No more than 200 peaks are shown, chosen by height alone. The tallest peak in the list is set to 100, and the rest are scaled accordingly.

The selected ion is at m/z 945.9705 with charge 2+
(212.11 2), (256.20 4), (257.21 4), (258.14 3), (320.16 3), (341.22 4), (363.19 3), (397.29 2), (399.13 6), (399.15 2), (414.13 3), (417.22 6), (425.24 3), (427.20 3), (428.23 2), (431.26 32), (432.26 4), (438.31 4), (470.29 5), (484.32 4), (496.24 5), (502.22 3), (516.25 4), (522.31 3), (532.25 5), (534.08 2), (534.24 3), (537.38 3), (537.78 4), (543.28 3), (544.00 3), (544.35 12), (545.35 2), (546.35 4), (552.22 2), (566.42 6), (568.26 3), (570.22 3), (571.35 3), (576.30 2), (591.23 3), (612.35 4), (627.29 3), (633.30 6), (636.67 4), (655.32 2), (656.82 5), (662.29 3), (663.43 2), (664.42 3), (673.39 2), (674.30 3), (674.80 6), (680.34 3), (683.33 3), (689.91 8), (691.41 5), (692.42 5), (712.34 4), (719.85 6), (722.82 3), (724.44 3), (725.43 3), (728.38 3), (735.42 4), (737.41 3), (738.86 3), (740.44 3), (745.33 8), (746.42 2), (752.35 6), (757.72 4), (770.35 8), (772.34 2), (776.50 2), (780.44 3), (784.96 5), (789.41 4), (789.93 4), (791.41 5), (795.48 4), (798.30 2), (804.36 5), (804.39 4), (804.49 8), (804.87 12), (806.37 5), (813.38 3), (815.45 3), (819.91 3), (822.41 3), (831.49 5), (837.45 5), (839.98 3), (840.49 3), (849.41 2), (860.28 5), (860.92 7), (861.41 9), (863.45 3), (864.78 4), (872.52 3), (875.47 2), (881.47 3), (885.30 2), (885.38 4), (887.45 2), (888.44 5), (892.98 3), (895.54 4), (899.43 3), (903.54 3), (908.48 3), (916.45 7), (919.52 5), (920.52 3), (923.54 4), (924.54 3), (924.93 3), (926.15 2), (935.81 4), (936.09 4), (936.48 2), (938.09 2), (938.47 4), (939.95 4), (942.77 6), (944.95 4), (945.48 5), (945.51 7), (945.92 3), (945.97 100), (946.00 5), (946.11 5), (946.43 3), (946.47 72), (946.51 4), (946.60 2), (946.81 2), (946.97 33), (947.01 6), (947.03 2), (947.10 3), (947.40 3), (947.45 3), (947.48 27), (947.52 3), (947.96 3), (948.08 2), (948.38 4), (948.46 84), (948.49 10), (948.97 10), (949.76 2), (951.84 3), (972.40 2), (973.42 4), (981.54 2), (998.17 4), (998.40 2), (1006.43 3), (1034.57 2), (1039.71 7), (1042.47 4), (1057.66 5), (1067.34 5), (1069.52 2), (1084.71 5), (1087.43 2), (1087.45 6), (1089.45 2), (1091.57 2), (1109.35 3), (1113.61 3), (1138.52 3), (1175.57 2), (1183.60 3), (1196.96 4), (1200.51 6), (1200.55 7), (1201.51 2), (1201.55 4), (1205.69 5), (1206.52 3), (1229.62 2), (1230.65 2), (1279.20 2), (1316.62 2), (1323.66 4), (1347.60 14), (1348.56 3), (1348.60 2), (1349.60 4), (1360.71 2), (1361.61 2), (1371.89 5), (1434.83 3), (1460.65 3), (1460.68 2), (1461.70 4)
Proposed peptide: [+57.0215]-ILFIFIDSDHTDNQR, probable, 90%
PTMs: carbamidomethylation on the N-terminus
Monoisotopic mass: 1889.9272 Da
Mass error: -0.4 ppm
Bond coverage: 12 of 14
Taxon: Homo sapiens
Residues whose order the peaks leave open: N13-R15
Peak annotations: a2 at 256.20; y3 at 417.22; b3 at 431.26; y4 at 532.25; b4 at 544.35; b4 13C at 545.35; y5 at 633.30; b5-H2O at 673.39; y11²⁺ at 674.30; b11²⁺ at 680.34; b5 at 691.41; y6-H2O at 752.35; y6 at 770.35; a6 at 776.50; y13²⁺ at 804.39; b6 at 804.49; y14²⁺ at 860.92; y14²⁺ 13C at 861.41; y7 at 885.38; b7 at 919.52; b7 13C at 920.52; prec²⁺ at 945.97; y8 at 972.40; y9 at 1087.45; y10 at 1200.51; y10 13C at 1201.51; y11 at 1347.60; y11 13C at 1348.60; y12 at 1460.65

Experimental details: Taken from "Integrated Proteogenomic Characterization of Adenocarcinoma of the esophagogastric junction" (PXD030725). The sample material stems from Homo sapiens. Sample conditions: material: esophagogastric junction tissue. Proteins were proteolysed with trypsin. Analysis was carried out on autoflex.